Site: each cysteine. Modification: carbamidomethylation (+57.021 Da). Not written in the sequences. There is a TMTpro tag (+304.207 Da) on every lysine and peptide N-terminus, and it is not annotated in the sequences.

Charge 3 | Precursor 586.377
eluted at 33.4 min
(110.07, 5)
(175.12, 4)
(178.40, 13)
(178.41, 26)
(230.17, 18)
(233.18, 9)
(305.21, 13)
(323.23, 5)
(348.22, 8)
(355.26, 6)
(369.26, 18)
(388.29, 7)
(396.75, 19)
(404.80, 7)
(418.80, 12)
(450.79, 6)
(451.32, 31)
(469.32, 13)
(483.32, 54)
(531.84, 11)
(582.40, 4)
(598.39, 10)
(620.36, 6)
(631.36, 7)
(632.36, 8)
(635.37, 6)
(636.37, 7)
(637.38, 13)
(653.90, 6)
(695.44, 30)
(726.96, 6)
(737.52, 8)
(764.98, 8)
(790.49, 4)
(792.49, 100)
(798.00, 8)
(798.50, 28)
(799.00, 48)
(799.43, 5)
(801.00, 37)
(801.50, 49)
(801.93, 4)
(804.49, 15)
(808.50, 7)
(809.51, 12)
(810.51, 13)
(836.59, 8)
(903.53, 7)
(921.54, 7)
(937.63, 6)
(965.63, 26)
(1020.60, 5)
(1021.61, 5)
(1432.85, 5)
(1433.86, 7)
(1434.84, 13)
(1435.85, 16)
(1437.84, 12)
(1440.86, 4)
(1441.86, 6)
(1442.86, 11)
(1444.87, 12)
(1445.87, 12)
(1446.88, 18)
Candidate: KVEPPFK [99%]
Chemical formula: C65[13C]21H140N12[15N]6O19 | Calculated mass: 1756.1069 Da | Share of listed intensity explained: 42% | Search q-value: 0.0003 | Source protein: Ribosomal protein S6 kinase beta-1 (RPS6KB1, P23443) | Organism: Homo sapiens | Neutral mass: 1756.109 Da | Residues the ladder does not order: none
Peak labels:
m/z 305.21: tag ion
m/z 348.22: y3(2+)
m/z 369.26: b1(2+)
m/z 396.75: y4(2+)
m/z 418.80: b2(2+)
m/z 451.32: y1
m/z 483.32: b3(2+)
m/z 531.84: b4(2+)
m/z 598.39: y2
m/z 653.90: b6(2+)
m/z 695.44: y3
m/z 737.52: b1
m/z 792.49: y4
m/z 836.59: b2
m/z 903.53: y5-H2O
m/z 921.54: y5
m/z 937.63: a3
m/z 965.63: b3
m/z 1020.60: y6
m/z 1021.61: y6+i

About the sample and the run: The analysed material came from Homo sapiens. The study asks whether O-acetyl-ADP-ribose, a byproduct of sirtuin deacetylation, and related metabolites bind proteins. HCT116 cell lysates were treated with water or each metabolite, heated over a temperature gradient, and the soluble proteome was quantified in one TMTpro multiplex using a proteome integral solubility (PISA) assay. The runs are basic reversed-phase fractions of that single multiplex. Experimental condition: strain: HCT116; material: cell lysate; extract: soluble fraction after 48-58 °C heat gradient; multiplexed treatments: water control, O-acetyl-ADP-ribose, ADP-ribose, nicotinamide, NAD, AMP (1 mM each). The peptides come from proteins digested with trypsin. MS instrument: Orbitrap Fusion Lumos | fragmentation: HCD.